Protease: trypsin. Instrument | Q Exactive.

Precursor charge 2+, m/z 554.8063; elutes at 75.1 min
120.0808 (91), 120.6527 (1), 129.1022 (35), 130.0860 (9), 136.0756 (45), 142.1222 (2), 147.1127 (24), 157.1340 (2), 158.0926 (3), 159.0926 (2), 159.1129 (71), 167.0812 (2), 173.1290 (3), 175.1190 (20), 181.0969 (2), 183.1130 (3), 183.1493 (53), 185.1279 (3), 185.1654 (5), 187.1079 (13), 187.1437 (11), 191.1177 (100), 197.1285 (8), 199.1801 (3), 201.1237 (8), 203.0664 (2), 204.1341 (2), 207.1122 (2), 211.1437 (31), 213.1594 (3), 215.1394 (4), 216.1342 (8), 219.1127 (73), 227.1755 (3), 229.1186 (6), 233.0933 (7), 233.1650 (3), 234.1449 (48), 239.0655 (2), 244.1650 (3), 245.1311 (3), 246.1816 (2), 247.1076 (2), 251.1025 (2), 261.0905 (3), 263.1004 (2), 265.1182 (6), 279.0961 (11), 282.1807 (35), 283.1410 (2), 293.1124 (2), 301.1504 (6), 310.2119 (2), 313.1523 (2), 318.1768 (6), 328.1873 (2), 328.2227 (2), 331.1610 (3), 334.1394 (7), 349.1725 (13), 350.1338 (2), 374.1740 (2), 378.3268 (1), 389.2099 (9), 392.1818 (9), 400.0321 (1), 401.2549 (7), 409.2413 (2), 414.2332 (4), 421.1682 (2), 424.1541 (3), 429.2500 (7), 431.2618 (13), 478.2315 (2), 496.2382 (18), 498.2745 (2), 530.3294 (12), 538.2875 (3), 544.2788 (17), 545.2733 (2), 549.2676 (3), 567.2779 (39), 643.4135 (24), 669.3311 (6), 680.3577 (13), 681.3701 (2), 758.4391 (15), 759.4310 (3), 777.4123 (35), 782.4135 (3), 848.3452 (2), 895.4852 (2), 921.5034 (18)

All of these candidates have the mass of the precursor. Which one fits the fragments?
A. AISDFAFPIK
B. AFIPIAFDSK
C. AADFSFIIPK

Answer: B
Counting the matched b and y ions gives 2 for A, 10 for B and 2 for C.

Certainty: near certain
Matched peaks: y1+ at 147.1127 | y2+ at 234.1449 | y3+ at 349.1725 | y4+ at 496.2382 | y5+ at 567.2779 | y6+ at 680.3577 | y7+ at 777.4123 | y7++ at 389.2099 | b2+ at 219.1127 | b4+ at 429.2500 | y1-H2O+ at 129.1022 | y1-NH3+ at 130.0860 | y2-H2O+ at 216.1342 | y3-H2O+ at 331.1610 | y4-H2O+ at 478.2315 | y5-H2O+ at 549.2676 | a2+ at 191.1177 | a4+ at 401.2549 | internal IA-CO at 157.1340 | internal IP-CO at 183.1493 | internal IA at 185.1279 | internal DS at 203.0664 | internal IP at 211.1437 | internal FD at 263.1004 | internal PIA at 282.1807 | internal AFD at 334.1394 | internal FDS at 350.1338 | internal AFDS at 421.1682 | internal PIAFD at 544.2788 | Imm-F at 120.0808
Probably mixed in: ITLLMEYVK (2+), giving b2+ at 215.1394 | y2+ at 246.1816 | b3+ at 328.2227 | y3+ at 409.2413 | y4+ at 538.2875 | y5+ at 669.3311 | y6+ at 782.4135